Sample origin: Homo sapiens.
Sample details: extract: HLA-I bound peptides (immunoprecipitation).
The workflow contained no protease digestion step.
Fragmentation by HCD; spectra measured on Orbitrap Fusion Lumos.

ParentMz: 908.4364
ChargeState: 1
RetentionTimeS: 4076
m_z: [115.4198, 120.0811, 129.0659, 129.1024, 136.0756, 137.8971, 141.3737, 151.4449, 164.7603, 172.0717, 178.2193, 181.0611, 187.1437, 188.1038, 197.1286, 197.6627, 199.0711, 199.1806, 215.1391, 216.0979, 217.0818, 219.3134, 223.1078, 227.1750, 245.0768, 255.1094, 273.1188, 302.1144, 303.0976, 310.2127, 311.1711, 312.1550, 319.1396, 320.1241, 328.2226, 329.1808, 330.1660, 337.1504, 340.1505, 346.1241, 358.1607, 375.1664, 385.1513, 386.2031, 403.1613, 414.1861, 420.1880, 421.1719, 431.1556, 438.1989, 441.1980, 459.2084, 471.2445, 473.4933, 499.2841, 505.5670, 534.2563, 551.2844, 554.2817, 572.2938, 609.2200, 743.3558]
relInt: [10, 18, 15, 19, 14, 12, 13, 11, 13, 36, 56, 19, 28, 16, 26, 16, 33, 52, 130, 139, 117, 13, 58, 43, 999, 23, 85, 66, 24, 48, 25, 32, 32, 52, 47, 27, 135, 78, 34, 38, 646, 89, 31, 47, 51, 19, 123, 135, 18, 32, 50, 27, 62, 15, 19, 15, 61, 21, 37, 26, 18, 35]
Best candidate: DEIITNGF
Reliability: 99%
Elemental formula: C40H61N9O15
Calculated mass: 907.4287 Da
Error: +0.5 ppm
Organism: Homo sapiens
Identified fragments:
imm(F) 120.08
internal NG 172.07
internal IT-CO 187.14
internal TN-CO 188.10
internal IT-H2O 197.13
internal II-CO 199.18
internal IT 215.14
internal TN 216.10
a_2 217.08
y_2 223.11
internal II 227.18
b_2 245.08
internal TNG-H2O 255.11
internal TNG 273.12
internal IIT-H2O 310.21
internal ITN-H2O 311.17
y_3-H2O 319.14
internal IIT 328.22
internal ITN 329.18
a_3 330.17
y_3 337.15
b_3 358.16
internal ITNG 386.20
y_4-H2O 420.19
y_4-NH3 421.17
y_4 438.20
b_4 471.24
y_5-NH3 534.26
y_5 551.28
b_5-H2O 554.28
b_5 572.29
b_7 743.36